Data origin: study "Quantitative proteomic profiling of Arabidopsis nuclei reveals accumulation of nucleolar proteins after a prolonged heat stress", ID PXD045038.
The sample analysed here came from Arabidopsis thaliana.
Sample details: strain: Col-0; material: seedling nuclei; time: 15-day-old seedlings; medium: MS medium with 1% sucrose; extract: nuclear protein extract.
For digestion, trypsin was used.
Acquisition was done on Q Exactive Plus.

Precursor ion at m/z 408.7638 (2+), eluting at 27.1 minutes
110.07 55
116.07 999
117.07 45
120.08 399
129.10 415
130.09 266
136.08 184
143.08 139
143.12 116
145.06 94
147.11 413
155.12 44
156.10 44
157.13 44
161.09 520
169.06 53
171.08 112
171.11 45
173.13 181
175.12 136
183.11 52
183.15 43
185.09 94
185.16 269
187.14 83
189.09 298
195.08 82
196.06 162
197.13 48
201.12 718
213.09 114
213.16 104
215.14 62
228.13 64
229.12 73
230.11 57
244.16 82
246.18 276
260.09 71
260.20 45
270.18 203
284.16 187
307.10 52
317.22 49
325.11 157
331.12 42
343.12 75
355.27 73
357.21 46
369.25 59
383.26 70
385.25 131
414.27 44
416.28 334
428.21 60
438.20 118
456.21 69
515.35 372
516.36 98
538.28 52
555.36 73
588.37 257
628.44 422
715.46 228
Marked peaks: 129.10 [y1-H2O] | 130.09 [y1-NH3] | 147.11 [y1] | 161.09 [a2] | 171.08 [b2-H2O] | 189.09 [b2] | 246.18 [y2] | 270.18 [internal LVG] | 284.16 [b3-H2O] | 357.21 [internal SLVG] | 369.25 [internal VGIV] | 383.26 [internal LVGI] | 416.28 [y4] | 515.35 [y5] | 628.44 [y6] | 715.46 [y7]
Call: TSLVGIVK 0.99
Modified residues: none
Error: +1.7 ppm
Bonds covered: 6 of 7
Measured neutral mass: 815.513 Da
Order not shown by the fragments: G5-I6